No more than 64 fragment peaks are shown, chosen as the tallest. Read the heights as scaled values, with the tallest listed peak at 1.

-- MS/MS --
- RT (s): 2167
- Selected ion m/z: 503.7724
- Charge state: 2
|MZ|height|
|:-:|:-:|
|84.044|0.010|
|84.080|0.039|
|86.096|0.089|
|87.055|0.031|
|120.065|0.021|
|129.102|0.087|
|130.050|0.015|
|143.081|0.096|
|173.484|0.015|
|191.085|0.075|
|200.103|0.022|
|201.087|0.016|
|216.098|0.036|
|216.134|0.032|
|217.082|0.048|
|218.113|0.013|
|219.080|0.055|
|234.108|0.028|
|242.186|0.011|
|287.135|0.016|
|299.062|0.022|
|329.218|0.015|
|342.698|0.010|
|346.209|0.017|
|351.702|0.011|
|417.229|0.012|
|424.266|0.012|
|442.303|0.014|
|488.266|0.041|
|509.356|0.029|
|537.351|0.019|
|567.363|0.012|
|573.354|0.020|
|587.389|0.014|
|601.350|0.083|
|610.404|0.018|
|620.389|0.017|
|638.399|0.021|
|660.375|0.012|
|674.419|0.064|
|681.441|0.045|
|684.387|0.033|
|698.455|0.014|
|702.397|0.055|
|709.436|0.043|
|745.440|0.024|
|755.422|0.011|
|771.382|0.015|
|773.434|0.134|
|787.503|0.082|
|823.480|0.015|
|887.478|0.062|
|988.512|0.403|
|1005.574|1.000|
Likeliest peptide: RM[+15.9949]LAITANT
Confidence in the match: 99%
Mods: oxidation on M2; Precursor mass error: +2.5 ppm; Explained intensity: 28%; Cleavages seen: 6 of 8; Protein's organism: Homo sapiens; Precursor neutral mass: 1005.530 Da; Residues the ladder does not order: R1-L3
Assigned peaks: 773.434 = b7+; 86.096 = imm. L/I; 601.350 = b5+; 887.478 = b8+; 702.397 = b6+; 217.082 = y2-NH3+; 709.436 = b7-CH4SO+; 488.266 = b4+; 216.098 = y2-H2O+; 684.387 = b6-H2O+; 87.055 = imm. N; 234.108 = y2+; 745.440 = a7+; 638.399 = b6-CH4SO+; 120.065 = y1+; 573.354 = a5+; 537.351 = b5-CH4SO+; 287.135 = y3-H2O+; 823.480 = b8-CH4SO+; 417.229 = b3+; 424.266 = b4-CH4SO+; 755.422 = b7-H2O+; 351.702 = b6++; 342.698 = b6-H2O++
Likely interfering peptide: SMISKLKQA/2 at m/z 503.29, with 218.113 = y2+; 219.080 = b2+; 346.209 = y3+; 587.389 = y5+; 660.375 = b6+; 674.419 = y6+; 787.503 = y7+

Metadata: Derived from Homo sapiens. Undigested sample; no protease applied. Note that the instrument was Orbitrap Fusion.